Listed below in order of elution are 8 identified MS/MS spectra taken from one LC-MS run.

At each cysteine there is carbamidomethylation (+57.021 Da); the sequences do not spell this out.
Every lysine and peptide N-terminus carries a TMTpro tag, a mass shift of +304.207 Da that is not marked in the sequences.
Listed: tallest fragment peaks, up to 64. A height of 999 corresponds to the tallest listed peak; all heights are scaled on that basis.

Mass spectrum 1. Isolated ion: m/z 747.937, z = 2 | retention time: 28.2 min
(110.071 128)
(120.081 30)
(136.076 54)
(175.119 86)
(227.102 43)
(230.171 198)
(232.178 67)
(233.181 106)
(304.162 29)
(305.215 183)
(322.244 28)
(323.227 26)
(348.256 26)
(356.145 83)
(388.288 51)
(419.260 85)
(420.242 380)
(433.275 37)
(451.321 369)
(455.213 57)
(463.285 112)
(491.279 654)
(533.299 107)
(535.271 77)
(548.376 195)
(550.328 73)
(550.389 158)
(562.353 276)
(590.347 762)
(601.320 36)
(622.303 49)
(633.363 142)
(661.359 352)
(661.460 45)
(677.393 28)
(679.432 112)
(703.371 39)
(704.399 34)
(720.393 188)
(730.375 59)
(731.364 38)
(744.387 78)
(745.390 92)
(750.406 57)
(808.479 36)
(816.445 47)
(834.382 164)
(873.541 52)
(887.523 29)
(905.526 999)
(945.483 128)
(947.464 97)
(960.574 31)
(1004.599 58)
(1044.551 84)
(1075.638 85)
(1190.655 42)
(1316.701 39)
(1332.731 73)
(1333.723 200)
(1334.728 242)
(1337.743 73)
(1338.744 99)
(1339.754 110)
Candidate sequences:
#1 DAVPEEVK (prob. 99%)
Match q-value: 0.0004
Protein match: von Willebrand factor A domain-containing protein 8 (VWA8, A3KMH1)
Residues: 1605-1612
Peak identities: 905.526 -> y(5), 590.347 -> b(3), 491.279 -> b(2), 420.242 -> b(1), 451.321 -> y(1), 562.353 -> a(3), 305.215 -> intact tag, 550.389 -> y(2), 945.483 -> b(6), 679.432 -> y(3), 463.285 -> a(2), 1075.638 -> y(7), 1044.551 -> b(7), 356.145 -> int. PEE, 1004.599 -> y(6), 455.213 -> int. VPEE, 816.445 -> b(5), 227.102 -> int. PE, 808.479 -> y(4), 887.523 -> y(5)-18
Apparently also in the isolation window: DDSPDLPK [z=2] - 535.271 -> b(2), 548.376 -> y(2), 622.303 -> b(3), 661.460 -> y(3), 834.382 -> b(5), 873.541 -> y(5), 947.464 -> b(6), 960.574 -> y(6)

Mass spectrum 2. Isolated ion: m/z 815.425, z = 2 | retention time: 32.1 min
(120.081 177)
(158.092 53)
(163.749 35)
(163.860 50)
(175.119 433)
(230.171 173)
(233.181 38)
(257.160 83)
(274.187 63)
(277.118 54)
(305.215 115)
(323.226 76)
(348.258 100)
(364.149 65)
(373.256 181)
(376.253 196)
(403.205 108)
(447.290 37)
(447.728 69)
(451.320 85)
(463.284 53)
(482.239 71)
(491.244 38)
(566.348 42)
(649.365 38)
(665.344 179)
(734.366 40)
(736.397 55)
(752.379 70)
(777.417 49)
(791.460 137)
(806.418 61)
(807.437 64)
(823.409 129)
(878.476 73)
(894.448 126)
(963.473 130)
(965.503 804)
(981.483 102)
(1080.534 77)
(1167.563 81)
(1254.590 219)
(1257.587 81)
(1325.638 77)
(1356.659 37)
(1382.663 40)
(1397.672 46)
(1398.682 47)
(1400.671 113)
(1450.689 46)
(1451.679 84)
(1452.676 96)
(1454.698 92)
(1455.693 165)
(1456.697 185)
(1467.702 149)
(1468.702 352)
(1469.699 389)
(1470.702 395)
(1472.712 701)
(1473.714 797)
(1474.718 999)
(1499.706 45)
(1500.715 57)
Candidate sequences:
#1 ASSDSAASFEVVR (prob. 99%)
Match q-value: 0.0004
Protein match: Zinc finger protein 106 (ZNF106, Q9H2Y7)
Residues: 418-430
Peak identities: 965.503 -> y(9), 175.119 -> y(1), 1254.590 -> y(12), 376.253 -> b(1), 373.256 -> y(3), 665.344 -> b(4), 120.081 -> F immonium, 963.473 -> b(8)-18, 823.409 -> b(6), 894.448 -> b(7), 305.215 -> intact tag, 981.483 -> b(8), 348.258 -> a(1), 257.160 -> y(2)-17, 1257.587 -> b(10), 1167.563 -> y(11), 1080.534 -> y(10), 878.476 -> y(8), 752.379 -> b(5), 364.149 -> int. SFE, 807.437 -> y(7), 274.187 -> y(2), 806.418 -> precursor-18^2, 736.397 -> y(6), 463.284 -> b(2), 158.092 -> y(1)-17, 734.366 -> b(5)-18, 649.365 -> y(5), 1356.659 -> b(11)

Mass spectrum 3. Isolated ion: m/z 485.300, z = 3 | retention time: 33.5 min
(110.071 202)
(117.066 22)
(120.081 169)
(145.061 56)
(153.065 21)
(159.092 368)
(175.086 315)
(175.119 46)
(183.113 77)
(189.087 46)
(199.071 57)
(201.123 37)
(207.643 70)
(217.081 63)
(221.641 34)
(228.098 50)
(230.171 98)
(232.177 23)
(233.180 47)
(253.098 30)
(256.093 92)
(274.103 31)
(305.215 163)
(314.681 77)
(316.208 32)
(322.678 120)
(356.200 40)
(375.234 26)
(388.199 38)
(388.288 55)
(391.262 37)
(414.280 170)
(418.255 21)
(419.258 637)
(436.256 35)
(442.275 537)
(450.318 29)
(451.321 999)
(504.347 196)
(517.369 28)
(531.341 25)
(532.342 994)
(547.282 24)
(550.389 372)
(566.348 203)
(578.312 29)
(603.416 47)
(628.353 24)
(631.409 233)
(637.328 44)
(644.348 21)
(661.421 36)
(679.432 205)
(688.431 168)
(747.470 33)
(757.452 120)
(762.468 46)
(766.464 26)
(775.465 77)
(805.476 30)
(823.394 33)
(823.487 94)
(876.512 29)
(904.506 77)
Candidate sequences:
#1 NLVGSEVK (prob. 99%)
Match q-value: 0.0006
Protein match: Lysine-specific demethylase 3A (KDM3A, Q9Y4C1)
Residues: 189-196
Peak identities: 451.321 -> y(1), 532.342 -> b(2), 419.258 -> b(1), 550.389 -> y(2), 631.409 -> b(3), 679.432 -> y(3), 504.347 -> a(2), 688.431 -> b(4), 305.215 -> intact tag, 757.452 -> b(5)-18, 823.487 -> y(5), 256.093 -> int. GSE-18, 775.465 -> b(5), 904.506 -> b(6), 217.081 -> int. SE, 199.071 -> int. SE-18, 145.061 -> int. GS, 603.416 -> a(3), 189.087 -> int. SE-28, 391.262 -> a(1), 661.421 -> y(3)-18, 747.470 -> a(5), 274.103 -> int. GSE, 805.476 -> y(5)-18, 876.512 -> a(6), 766.464 -> y(4), 117.066 -> int. GS-28

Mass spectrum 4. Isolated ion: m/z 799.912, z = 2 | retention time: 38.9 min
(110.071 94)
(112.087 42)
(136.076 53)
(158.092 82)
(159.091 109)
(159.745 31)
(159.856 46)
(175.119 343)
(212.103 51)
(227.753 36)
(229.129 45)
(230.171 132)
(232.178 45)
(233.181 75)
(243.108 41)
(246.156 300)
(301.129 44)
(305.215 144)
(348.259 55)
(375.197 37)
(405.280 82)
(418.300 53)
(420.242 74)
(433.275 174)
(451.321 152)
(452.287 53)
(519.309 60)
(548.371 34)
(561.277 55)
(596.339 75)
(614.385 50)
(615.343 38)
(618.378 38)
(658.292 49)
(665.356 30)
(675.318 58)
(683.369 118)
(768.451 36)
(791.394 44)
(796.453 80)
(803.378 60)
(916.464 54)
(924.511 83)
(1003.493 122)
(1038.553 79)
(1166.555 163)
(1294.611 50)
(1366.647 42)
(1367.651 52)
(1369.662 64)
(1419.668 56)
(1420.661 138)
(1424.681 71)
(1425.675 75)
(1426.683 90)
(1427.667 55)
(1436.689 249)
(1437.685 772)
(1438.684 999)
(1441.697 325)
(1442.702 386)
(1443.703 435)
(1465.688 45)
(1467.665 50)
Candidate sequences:
#1 QYSLQNWEAR (prob. 90%)
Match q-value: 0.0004
Protein match: Glutathione synthetase (GSS, P48637)
Residues: 274-283
Peak identities: 175.119 -> y(1), 246.156 -> y(2), 433.275 -> b(1), 1166.555 -> y(9), 305.215 -> intact tag, 1003.493 -> y(8), 683.369 -> b(3), 159.091 -> W immonium, 924.511 -> b(5), 158.092 -> y(1)-17, 405.280 -> a(1), 796.453 -> b(4), 1038.553 -> b(6), 596.339 -> b(2), 803.378 -> y(6), 675.318 -> y(5), 561.277 -> y(4), 916.464 -> y(7), 136.076 -> Y immonium, 658.292 -> y(5)-17, 229.129 -> y(2)-17, 791.394 -> precursor-17^2, 112.087 -> R-17 immonium, 375.197 -> y(3), 665.356 -> b(3)-18

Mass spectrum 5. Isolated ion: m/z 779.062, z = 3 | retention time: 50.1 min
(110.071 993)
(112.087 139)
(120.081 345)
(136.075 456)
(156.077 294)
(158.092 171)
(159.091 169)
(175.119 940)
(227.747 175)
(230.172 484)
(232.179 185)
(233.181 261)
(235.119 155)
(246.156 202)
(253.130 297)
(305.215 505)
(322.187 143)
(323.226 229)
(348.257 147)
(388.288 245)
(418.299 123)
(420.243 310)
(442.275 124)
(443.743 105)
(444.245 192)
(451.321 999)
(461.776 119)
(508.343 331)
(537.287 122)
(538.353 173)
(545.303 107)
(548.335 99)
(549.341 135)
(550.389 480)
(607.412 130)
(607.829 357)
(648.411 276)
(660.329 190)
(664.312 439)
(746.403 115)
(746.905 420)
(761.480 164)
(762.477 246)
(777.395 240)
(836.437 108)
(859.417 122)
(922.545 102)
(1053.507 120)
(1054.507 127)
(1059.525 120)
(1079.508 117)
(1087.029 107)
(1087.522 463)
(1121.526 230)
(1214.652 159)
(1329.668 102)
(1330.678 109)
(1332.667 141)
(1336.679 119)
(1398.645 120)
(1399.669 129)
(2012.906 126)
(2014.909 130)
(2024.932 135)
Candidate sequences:
#1 DEDLTQDYEEWKR (prob. 99%)
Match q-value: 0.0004
Protein match: Origin recognition complex subunit 6 (ORC6, Q9Y5N6)
Residues: 225-237
Peak identities: 175.119 -> y(1), 305.215 -> intact tag, 136.075 -> Y immonium, 664.312 -> b(3), 607.829 -> y(6)^2, 420.243 -> b(1), 777.395 -> b(4), 1121.526 -> b(7), 158.092 -> y(1)-17, 159.091 -> W immonium, 1214.652 -> y(6), 112.087 -> R-17 immonium, 461.776 -> y(4)^2, 1330.678 -> y(7) iso1, 836.437 -> y(10)^2, 922.545 -> y(4), 1329.668 -> y(7)

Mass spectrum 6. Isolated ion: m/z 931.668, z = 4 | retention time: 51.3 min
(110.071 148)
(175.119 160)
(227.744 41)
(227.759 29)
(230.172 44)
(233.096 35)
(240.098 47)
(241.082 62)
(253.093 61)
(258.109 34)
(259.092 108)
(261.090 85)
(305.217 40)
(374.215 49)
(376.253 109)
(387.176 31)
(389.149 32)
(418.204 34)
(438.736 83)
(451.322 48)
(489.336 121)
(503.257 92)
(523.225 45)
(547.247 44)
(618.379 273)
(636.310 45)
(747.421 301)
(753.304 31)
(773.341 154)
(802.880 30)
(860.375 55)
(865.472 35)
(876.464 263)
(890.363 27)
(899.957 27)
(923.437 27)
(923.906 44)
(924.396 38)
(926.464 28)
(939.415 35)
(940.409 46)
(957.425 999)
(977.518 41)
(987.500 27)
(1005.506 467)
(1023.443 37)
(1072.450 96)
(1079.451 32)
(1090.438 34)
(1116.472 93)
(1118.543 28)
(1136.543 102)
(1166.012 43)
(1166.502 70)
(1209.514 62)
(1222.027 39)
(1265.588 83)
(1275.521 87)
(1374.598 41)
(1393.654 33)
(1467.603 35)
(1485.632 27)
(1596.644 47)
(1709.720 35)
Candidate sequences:
#1 ALEEEEMEQVGQAEHLEEEHDPSPEEQDR (prob. 99%)
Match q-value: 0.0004
Protein match: Golgi integral membrane protein 4 (GOLIM4, O00461)
Residues: 342-370
Peak identities: 957.425 -> y(8), 1005.506 -> b(6), 747.421 -> b(4), 618.379 -> b(3), 876.464 -> b(5), 175.119 -> y(1), 773.341 -> y(6), 110.071 -> H immonium, 489.336 -> b(2), 376.253 -> b(1), 259.092 -> int. EE, 1136.543 -> b(7), 1072.450 -> y(9), 1116.472 -> y(19)^2, 261.090 -> int. EM, 1265.588 -> b(8), 1209.514 -> y(10), 241.082 -> int. EE-18, 253.093 -> int. HD, 860.375 -> y(7), 240.098 -> int. EQ-18, 1596.644 -> y(13), 940.409 -> y(8)-17, 923.906 -> y(15)^2, 547.247 -> y(4), 1166.012 -> y(20)^2, 305.217 -> intact tag, 1467.603 -> y(12), 233.096 -> int. EM-28, 1709.720 -> y(14), 939.415 -> y(8)-18, 418.204 -> y(3), 258.109 -> int. EQ, 1393.654 -> b(9), 1079.451 -> y(18)-17^2, 389.149 -> int. MEQ, 387.176 -> y(6)^2, 1118.543 -> b(7)-18, 987.500 -> b(6)-18

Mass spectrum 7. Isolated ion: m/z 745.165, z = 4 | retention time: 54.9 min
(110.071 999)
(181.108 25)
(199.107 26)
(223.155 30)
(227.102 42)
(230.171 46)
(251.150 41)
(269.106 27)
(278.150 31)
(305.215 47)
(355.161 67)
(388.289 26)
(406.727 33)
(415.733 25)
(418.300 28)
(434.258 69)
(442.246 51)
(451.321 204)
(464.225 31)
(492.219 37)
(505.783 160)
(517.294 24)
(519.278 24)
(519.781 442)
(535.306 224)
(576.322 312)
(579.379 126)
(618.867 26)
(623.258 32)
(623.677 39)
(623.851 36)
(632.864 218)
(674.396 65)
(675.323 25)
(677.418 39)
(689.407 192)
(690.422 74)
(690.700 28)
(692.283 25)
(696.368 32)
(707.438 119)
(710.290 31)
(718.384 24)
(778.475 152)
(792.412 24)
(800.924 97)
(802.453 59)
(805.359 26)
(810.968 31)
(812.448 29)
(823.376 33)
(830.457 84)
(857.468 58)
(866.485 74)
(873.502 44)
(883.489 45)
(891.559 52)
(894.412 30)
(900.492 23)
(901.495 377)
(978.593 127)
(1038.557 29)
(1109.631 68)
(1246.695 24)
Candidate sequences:
#1 ETPPTAHLILPEQHMSLAQQK (prob. 99%)
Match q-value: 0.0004
Protein match: Ankyrin repeat and KH domain-containing protein 1 (ANKHD1, Q8IWZ3)
Residues: 1552-1572
Peak identities: 110.071 -> H immonium, 519.781 -> b(7)^2, 901.495 -> b(6), 576.322 -> b(8)^2, 535.306 -> b(2), 632.864 -> b(9)^2, 451.321 -> y(1), 689.407 -> b(10)^2, 778.475 -> y(4), 978.593 -> y(6), 579.379 -> y(2), 707.438 -> y(3), 800.924 -> y(11)^2, 830.457 -> b(5), 866.485 -> b(13)^2, 434.258 -> b(1), 1109.631 -> y(7), 355.161 -> int. PEQ, 802.453 -> b(12)^2, 857.468 -> y(12)^2, 891.559 -> y(5), 305.215 -> intact tag, 883.489 -> b(6)-18, 873.502 -> a(6), 227.102 -> int. PE, 251.150 -> int. HL, 623.677 -> b(14)^3, 492.219 -> int. PEQH, 623.851 -> y(8)^2, 623.258 -> int. PEQHM, 696.368 -> b(16)^3, 710.290 -> int. PEQHMS, 223.155 -> int. HL-28, 812.448 -> b(5)-18, 1038.557 -> b(7), 269.106 -> int. HM, 199.107 -> int. TP, 1246.695 -> y(8), 517.294 -> b(2)-18, 792.412 -> y(11)-17^2

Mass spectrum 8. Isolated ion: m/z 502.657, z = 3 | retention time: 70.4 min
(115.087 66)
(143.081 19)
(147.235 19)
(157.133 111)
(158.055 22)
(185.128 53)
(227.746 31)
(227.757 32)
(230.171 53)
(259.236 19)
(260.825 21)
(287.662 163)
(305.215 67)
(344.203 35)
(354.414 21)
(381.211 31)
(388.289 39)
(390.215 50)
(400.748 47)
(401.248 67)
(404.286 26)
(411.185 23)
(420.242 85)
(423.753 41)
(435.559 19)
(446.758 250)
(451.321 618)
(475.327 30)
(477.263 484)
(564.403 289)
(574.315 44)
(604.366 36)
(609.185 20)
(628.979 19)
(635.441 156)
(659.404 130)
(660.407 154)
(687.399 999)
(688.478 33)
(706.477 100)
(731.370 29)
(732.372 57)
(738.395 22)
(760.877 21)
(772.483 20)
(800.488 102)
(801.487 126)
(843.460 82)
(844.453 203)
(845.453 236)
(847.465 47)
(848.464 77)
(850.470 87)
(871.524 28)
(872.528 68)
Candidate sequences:
#1 DGPLLAALK (prob. 99%)
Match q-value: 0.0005
Protein match: Midasin (MDN1, Q9NU22)
Residues: 1807-1815
Peak identities: 687.399 -> b(4), 451.321 -> y(1), 477.263 -> b(2), 564.403 -> y(2), 635.441 -> y(3), 659.404 -> a(4), 157.133 -> int. LA-28, 800.488 -> b(5), 706.477 -> y(4), 420.242 -> b(1), 305.215 -> intact tag, 115.087 -> int. AA-28, 185.128 -> int. LA, 574.315 -> b(3), 871.524 -> b(6), 143.081 -> int. AA

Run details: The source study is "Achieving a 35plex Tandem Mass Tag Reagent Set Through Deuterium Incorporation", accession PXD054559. Source organism: Homo sapiens. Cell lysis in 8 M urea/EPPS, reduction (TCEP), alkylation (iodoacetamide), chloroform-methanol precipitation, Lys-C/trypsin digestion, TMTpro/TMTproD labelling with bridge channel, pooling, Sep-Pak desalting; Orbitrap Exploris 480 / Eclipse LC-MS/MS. The sample: material: cells. The proteins were cleaved with trypsin. Method used for fragmentation: HCD.